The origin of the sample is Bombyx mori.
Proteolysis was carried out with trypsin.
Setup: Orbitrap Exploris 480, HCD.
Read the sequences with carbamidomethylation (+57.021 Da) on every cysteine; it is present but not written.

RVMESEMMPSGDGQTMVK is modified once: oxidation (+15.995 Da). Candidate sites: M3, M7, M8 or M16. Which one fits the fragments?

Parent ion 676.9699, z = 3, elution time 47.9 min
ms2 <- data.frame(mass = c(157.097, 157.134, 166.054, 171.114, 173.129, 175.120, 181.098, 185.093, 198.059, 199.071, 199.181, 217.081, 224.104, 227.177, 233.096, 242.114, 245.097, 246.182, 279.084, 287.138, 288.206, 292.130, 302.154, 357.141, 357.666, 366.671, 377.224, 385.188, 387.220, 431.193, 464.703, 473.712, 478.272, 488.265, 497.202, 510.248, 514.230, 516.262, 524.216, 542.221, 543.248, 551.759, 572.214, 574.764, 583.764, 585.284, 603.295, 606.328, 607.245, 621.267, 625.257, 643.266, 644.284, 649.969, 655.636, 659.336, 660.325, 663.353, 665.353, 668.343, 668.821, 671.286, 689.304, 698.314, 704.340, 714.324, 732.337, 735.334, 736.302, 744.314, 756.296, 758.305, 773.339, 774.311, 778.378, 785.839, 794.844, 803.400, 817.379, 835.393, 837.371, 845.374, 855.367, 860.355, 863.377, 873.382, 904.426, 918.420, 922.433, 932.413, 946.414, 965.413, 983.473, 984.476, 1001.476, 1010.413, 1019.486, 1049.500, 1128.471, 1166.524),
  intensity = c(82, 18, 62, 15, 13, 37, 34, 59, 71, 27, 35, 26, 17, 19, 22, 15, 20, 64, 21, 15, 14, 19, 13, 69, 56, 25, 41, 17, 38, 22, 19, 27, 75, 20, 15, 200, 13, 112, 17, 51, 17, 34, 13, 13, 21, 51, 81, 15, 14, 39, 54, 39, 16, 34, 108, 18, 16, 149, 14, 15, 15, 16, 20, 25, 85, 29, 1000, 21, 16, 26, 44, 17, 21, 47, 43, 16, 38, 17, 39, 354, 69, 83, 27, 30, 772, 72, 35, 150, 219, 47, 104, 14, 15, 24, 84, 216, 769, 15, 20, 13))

Ion evidence (y11^2 at 583.764, b7 at 863.377 and y11 at 1166.524) fits M8, not M7. Compatible with b4 at 516.262, b6 at 732.337 and b7 at 863.377: M8. Not compatible: M3. M8 fits y8 at 835.393, y9 at 922.433 and y10 at 1019.486; the alternative, M16, fails to. The peptide is RVMESEMM[Oxidation]PSGDGQTMVK, with the modification on M8.

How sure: confident
Fragment assignments: internal-PS-CO (157.097) | internal-PS (185.093) | internal-ES-H2O (199.071) | internal-ES (217.081) | internal-PSG-H2O (224.104) | internal-TM (233.096) | internal-PSG (242.114) | internal-M[Oxidation]P (245.097) | y2 (246.182) | internal-MM[Oxidation] (279.084) | internal-GQT (287.138) | b5^2 (302.154) | internal-PSGD (357.141) | b6-H2O^2 (357.666) | b6^2 (366.671) | y3 (377.224) | b3 (387.220) | y4 (478.272) | a4 (488.265) | b8-NH3^2 (497.202) | y10^2 (510.248) | b4 (516.262) | internal-PSGDGQ (542.221) | y11-H2O^2 (574.764) | y11^2 (583.764) | b5-H2O (585.284) | b5 (603.295) | y5 (606.328) | parent-CH4SO^3 (655.636) | y6 (663.353) | a6 (704.340) | b6-H2O (714.324) | b6 (732.337) | y7 (778.378) | y8 (835.393) | b7-H2O (845.374) | b7 (863.377) | y9-H2O (904.426) | y9 (922.433) | b8-CH4SO (946.414) | y10-H2O (1001.476) | b8 (1010.413) | y10 (1019.486) | y11 (1166.524)